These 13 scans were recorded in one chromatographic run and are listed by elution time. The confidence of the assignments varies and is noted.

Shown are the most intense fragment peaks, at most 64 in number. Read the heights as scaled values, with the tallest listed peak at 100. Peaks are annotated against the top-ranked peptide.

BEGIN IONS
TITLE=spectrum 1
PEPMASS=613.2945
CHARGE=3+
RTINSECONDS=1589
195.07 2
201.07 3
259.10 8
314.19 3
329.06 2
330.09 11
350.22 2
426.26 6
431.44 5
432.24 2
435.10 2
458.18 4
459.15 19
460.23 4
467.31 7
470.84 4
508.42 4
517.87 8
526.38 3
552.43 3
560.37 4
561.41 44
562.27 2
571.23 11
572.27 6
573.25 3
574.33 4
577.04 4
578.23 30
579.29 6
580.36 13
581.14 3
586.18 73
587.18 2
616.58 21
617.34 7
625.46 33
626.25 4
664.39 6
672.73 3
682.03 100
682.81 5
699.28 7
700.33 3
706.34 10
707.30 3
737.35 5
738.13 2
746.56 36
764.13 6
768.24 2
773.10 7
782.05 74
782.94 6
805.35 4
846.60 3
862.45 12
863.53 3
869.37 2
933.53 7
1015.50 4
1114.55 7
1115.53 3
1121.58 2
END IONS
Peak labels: 578.23: y5 | 706.34: y6 | 805.35: y7 | 862.45: y8 | 933.53: y9 | 467.31: y9²⁺ | 517.87: y10²⁺ | 1121.58: y11 | 561.41: y11²⁺ | 625.46: y12²⁺ | 682.03: y13²⁺ | 746.56: y14²⁺ | 782.05: y15²⁺ | 616.58: y12-H2O²⁺ | 259.10: b2-NH3 | 330.09: b3-NH3 | 459.15: b4-NH3 | 571.23: b5-H2O | 699.28: b6-H2O | 1114.55: b11-H2O | 460.23: b4-NH3 iso1 | 579.29: y5 iso1 | 707.30: y6 iso1 | 863.53: y8 iso1
Plausible peptides:
* QM(ox)AEIQSTAGVKPSC(cam)SK (secure)

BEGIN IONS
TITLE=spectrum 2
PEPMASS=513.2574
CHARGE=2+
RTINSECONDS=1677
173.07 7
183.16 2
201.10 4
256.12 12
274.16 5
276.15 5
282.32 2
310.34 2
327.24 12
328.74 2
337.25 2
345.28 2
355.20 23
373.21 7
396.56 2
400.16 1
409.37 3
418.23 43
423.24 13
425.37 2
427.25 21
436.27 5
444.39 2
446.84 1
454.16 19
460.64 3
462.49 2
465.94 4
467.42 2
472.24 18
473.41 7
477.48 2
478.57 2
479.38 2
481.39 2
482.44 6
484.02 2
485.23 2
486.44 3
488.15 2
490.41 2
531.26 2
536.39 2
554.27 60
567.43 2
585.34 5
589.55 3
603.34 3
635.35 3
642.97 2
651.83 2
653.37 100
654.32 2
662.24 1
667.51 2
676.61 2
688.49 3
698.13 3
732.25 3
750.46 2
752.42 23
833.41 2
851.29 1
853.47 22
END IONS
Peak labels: 276.15: y2 | 423.24: y3 | 554.27: y4 | 653.37: y5 | 327.24: y5²⁺ | 752.42: y6 | 853.47: y7 | 427.25: y7²⁺ | 173.07: b2 | 274.16: b3 | 373.21: b4 | 472.24: b5 | 603.34: b6 | 750.46: b7 | 635.35: y5-H2O | 418.23: y7-H2O²⁺ | 256.12: b3-H2O | 355.20: b4-H2O | 585.34: b6-H2O | 473.41: b5 iso1 | 654.32: y5 iso1
Plausible peptides:
* TATVVMM(ox)TR (secure)

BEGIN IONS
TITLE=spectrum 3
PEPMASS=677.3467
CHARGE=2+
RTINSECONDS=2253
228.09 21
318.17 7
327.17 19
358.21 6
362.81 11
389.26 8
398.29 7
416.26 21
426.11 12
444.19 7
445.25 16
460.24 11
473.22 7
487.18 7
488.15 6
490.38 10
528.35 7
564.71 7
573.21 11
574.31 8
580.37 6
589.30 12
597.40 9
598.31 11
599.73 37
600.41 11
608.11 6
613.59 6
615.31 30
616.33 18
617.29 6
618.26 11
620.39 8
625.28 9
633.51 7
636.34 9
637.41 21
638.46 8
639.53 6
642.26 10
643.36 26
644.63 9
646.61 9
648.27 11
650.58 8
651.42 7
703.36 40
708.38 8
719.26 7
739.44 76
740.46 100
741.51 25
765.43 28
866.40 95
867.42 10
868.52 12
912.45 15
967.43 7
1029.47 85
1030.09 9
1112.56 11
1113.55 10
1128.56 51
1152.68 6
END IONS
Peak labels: 444.19: y4 | 642.26: y6 | 739.44: y7 | 358.21: b3 | 487.18: b4 | 615.31: b5 | 528.35: y5-NH3 | 625.28: y6-NH3 | 597.40: b5-H2O | 598.31: b5-NH3
Plausible peptides:
* LEDEQPPTLSPK (probable)

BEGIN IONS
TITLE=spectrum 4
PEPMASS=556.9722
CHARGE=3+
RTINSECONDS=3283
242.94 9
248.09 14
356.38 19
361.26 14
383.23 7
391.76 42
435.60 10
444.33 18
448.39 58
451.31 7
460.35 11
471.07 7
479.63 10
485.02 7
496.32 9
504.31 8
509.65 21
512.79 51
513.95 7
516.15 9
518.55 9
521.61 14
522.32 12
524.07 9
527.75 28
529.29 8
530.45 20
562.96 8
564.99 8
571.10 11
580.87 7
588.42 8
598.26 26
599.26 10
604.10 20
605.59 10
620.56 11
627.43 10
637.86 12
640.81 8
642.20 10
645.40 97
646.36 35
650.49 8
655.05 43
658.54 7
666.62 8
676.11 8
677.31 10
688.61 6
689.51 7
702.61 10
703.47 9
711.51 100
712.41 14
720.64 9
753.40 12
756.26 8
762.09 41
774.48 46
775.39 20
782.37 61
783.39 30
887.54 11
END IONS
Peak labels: 248.09: y2 | 361.26: y3 | 460.35: y4 | 588.42: y5 | 645.40: y6 | 774.48: y7 | 887.54: y8 | 444.33: y8²⁺ | 451.31: b4 | 598.26: b5 | 356.38: b6²⁺ | 782.37: b7 | 391.76: b7²⁺ | 448.39: b8²⁺ | 512.79: b9²⁺ | 605.59: b11²⁺ | 655.05: b12²⁺ | 711.51: b13²⁺ | 762.09: b14²⁺ | 627.43: y6-H2O | 599.26: b5 iso1 | 646.36: y6 iso1 | 775.39: y7 iso1 | 783.39: b7 iso1
Plausible peptides:
* HNQAFLALEGQVITK (secure)

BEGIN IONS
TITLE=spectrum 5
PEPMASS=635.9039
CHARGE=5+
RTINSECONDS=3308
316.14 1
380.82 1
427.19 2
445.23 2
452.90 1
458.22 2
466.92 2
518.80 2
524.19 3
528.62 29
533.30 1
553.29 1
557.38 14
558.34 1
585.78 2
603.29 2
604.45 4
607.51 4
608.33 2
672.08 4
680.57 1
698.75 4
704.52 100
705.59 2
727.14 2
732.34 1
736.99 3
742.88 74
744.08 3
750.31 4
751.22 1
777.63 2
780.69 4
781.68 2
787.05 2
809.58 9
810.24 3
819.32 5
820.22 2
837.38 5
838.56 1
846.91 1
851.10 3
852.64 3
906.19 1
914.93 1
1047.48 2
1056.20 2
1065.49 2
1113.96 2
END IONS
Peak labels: 557.38: y5 | 777.63: y13²⁺ | 518.80: y13³⁺ | 851.10: y14²⁺ | 704.52: y18³⁺ | 742.88: y19³⁺ | 809.58: y21³⁺ | 852.64: y22³⁺ | 458.22: b4 | 750.31: b6 | 837.38: b7 | 1065.49: b9 | 819.32: b7-H2O | 558.34: y5 iso1 | 751.22: b6 iso1 | 820.22: b7-H2O iso1 | 838.56: b7 iso1
Plausible peptides:
* LSQEYESIDPGQQFTWEHSNLEANKPK (probable)

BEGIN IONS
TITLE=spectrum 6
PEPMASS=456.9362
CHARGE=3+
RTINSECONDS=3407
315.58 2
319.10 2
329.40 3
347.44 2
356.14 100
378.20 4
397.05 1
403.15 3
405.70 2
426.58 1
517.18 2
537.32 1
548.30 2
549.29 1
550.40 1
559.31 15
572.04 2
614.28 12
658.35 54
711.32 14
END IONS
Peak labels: 403.15: y3 | 517.18: y4 | 614.28: y5 | 711.32: y6 | 356.14: y6²⁺ | 405.70: y7²⁺ | 559.31: b5 | 658.35: b6 | 378.20: b7²⁺
Plausible peptides:
* KGLLFVPPNIDR (probable)

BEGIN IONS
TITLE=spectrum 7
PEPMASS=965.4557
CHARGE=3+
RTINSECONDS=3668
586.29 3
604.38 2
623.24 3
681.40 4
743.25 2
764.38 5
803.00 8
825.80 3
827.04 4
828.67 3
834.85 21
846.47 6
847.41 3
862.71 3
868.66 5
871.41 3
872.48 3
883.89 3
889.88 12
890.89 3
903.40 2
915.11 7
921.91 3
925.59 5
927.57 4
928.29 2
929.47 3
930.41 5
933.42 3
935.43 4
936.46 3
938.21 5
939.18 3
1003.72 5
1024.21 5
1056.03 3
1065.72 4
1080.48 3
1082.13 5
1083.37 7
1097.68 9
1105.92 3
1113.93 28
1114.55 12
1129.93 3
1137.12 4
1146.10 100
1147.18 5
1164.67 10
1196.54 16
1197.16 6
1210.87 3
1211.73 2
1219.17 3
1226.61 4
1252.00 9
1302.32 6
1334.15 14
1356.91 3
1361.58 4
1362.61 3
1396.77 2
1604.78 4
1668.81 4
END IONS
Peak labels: 935.43: y7 | 1361.58: y11 | 1668.81: y14 | 834.85: y14²⁺ | 903.40: y15²⁺ | 1003.72: y17²⁺ | 1097.68: y19²⁺ | 1146.10: y20²⁺ | 1196.54: y21²⁺ | 1334.15: y23²⁺ | 889.88: y23³⁺ | 604.38: b5 | 1226.61: b11 | 586.29: b5-H2O | 871.41: b8-H2O | 1252.00: y22-H2O²⁺ or y22-NH3²⁺ | 1362.61: y11 iso1
Plausible peptides:
* INFQTPGMLSHPPIPITDM(ox)AEHM(ox)ER (probable)

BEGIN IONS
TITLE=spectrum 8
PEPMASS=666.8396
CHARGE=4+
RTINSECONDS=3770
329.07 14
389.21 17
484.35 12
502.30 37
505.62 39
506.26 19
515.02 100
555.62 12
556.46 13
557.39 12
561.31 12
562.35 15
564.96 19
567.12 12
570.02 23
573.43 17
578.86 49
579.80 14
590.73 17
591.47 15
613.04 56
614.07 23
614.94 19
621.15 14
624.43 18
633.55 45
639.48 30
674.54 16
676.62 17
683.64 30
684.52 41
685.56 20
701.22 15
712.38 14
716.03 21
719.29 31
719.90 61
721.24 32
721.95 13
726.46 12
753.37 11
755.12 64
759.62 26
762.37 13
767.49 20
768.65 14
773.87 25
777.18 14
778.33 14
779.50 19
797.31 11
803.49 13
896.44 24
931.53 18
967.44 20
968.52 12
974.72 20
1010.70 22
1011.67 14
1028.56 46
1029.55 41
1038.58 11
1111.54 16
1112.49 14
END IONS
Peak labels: 389.21: y3 | 502.30: y4 | 573.43: y5 | 674.54: y6 | 803.49: y7 | 931.53: y9 | 1028.56: y10 | 515.02: y10²⁺ | 578.86: y11²⁺ | 721.24: y15²⁺ | 329.07: b4 | 1111.54: b12 | 613.04: b13²⁺ | 719.29: b16²⁺ | 755.12: b17²⁺ | 484.35: y4-H2O | 562.35: b7-H2O | 639.48: b14-H2O²⁺ | 1112.49: b12 iso1
Plausible peptides:
* EAGAPGPATETELAAAAQPGAETALTLR (secure)

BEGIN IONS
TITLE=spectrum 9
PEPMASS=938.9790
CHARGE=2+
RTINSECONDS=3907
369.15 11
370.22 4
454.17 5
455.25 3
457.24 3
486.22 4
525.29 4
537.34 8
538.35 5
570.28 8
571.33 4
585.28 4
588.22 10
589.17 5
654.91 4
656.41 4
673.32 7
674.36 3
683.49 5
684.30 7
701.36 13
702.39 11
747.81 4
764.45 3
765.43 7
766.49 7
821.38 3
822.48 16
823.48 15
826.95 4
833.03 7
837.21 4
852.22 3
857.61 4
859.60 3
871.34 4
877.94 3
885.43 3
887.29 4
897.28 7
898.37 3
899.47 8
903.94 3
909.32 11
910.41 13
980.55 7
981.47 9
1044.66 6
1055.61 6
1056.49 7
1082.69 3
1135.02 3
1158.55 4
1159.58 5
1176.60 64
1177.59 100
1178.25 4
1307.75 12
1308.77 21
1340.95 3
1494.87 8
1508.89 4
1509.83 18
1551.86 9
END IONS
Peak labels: 369.15: y3 | 537.34: y5 | 765.43: y7 | 822.48: y8 | 909.32: y9 | 980.55: y10 | 1176.60: y12 | 1307.75: y13 | 570.28: b6 | 701.36: b7 | 897.28: b9 | 1055.61: b11 | 1508.89: b16 | 1158.55: y12-H2O | 1159.58: y12-NH3 | 683.49: b7-H2O | 673.32: a7 | 571.33: b6 iso1 | 898.37: b9 iso1
Plausible peptides:
* AAAIGWMPVASGPMPAPPR (secure)

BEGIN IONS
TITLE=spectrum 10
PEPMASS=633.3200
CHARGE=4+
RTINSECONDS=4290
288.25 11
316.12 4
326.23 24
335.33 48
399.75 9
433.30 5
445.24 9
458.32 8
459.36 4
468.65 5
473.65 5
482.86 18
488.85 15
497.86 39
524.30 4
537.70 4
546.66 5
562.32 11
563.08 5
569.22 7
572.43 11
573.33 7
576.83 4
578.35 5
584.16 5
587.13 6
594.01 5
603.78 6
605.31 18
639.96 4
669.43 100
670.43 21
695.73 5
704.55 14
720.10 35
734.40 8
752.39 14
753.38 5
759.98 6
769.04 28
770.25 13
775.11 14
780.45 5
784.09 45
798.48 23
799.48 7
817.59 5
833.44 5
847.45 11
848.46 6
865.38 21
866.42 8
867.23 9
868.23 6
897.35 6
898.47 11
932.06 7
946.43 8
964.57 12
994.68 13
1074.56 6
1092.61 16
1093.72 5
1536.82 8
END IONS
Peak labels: 288.25: y2 | 458.32: y4 | 572.43: y5 | 669.43: y6 | 335.33: y6²⁺ | 798.48: y7 | 399.75: y7²⁺ | 994.68: y9 | 497.86: y9²⁺ | 562.32: y10²⁺ | 720.10: y12²⁺ | 784.09: y13²⁺ | 833.44: y14²⁺ | 605.31: b6 | 752.39: b7 | 865.38: b8 | 964.57: b9 | 482.86: b9²⁺ | 1092.61: b10 | 639.96: b11²⁺ | 704.55: b12²⁺ | 1536.82: b13 | 769.04: b13²⁺ | 817.59: b14²⁺ | 867.23: b15²⁺ | 780.45: y7-H2O | 775.11: y13-H2O²⁺ | 734.40: b7-H2O | 847.45: b8-H2O | 946.43: b9-H2O | 1074.56: b10-H2O | 759.98: b13-H2O²⁺ | 670.43: y6 iso1 | 753.38: b7 iso1 | 799.48: y7 iso1 | 848.46: b8-H2O iso1 | 866.42: b8 iso1 | 1093.72: b10 iso1
Plausible peptides:
* MLSATTM(ox)IVQWEEPVEPNGLIR (favoured)
* M(ox)LSATTMIVQWEEPVEPNGLIR (outside chance)
These differ only in where the modification sits.

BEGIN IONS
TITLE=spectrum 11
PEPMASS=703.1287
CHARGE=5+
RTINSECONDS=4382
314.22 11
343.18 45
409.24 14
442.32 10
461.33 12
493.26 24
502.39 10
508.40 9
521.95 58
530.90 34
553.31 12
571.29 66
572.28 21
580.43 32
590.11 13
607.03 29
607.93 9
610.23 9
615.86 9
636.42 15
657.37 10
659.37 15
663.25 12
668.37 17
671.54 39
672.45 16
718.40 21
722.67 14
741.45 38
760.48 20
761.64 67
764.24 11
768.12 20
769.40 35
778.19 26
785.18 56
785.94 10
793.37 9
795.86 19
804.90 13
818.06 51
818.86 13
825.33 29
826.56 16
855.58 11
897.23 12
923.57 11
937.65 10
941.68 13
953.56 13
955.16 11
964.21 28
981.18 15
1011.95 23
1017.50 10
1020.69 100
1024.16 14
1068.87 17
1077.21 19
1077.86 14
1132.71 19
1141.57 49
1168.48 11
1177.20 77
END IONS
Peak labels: 343.18: y3 | 442.32: y4 | 571.29: y5 | 502.39: y9²⁺ | 530.90: y10²⁺ | 580.43: y11²⁺ | 615.86: y12²⁺ | 793.37: y15²⁺ | 409.24: b3 | 508.40: b4 | 636.42: b5 | 964.21: b16²⁺ | 1020.69: b17²⁺ | 1077.21: b18²⁺ | 1141.57: b19²⁺ | 1177.20: b20²⁺ | 553.31: y5-H2O | 825.33: y8-H2O | 1132.71: b19-H2O²⁺ | 572.28: y5 iso1
Plausible peptides:
* NYMVQTEDQYGFIHEALLEAVGC(cam)GNTEVPAR (secure)

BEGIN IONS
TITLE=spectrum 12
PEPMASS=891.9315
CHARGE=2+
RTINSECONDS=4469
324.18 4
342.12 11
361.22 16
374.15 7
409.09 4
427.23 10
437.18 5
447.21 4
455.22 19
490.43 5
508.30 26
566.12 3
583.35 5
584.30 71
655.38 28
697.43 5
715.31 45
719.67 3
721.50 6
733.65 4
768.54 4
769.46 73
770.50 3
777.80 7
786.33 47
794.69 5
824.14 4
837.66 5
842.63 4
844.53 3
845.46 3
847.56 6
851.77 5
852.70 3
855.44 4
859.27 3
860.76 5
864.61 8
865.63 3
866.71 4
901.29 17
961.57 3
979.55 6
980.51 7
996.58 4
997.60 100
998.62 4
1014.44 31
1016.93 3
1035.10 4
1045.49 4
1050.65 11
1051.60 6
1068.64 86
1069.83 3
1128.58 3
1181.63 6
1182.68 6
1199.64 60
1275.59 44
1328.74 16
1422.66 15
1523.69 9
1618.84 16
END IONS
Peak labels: 361.22: y3 | 508.30: y4 | 655.38: y5 | 769.46: y6 | 997.60: y8 | 1068.64: y9 | 1199.64: y10 | 1328.74: y11 | 721.50: y12²⁺ | 342.12: b3 | 455.22: b4 | 584.30: b5 | 715.31: b6 | 786.33: b7 | 901.29: b8 | 1014.44: b9 | 1128.58: b10 | 1275.59: b11 | 1422.66: b12 | 1523.69: b13 | 864.61: y7-H2O | 979.55: y8-H2O | 980.51: y8-NH3 | 1050.65: y9-H2O | 1181.63: y10-H2O | 1182.68: y10-NH3 | 324.18: b3-H2O | 437.18: b4-H2O | 566.12: b5-H2O | 697.43: b6-H2O | 996.58: b9-H2O | 1618.84: b14-H2O | 427.23: a4 | 770.50: y6 iso1 | 865.63: y7-H2O iso1 | 998.62: y8 iso1 | 1069.83: y9 iso1
Plausible peptides:
* (pyro)-QTELEMADLNFFTLK (secure)

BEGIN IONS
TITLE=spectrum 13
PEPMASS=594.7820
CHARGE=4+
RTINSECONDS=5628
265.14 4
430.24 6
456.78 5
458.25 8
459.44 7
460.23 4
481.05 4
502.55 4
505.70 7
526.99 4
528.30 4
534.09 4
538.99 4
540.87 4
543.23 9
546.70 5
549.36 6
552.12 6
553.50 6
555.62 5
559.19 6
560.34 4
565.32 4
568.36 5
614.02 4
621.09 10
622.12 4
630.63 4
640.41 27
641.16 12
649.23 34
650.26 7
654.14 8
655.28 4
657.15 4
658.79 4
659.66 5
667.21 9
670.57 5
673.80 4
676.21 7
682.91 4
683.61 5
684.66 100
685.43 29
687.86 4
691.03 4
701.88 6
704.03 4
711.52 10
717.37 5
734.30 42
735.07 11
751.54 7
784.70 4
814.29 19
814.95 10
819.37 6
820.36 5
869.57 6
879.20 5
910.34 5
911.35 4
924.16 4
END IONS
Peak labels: 649.23: y12²⁺ | 684.66: y13²⁺ | 734.30: y14²⁺ | 814.29: y15²⁺ | 543.23: y15³⁺ | 711.52: y19³⁺ | 458.25: b4 | 621.09: b5 | 910.34: b7 | 622.12: b5 iso1
Plausible peptides:
* DENVYEC(cam)VAQNSVGEITIHAK (probable)

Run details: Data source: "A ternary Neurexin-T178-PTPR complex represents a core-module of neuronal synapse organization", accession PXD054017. Species listed for the study: Mus musculus and Rattus norvegicus. Peptides were produced with trypsin as the protease. For these spectra the fragmentation method was CID. Low-resolution MS/MS; allow 0.5 m/z on fragment masses.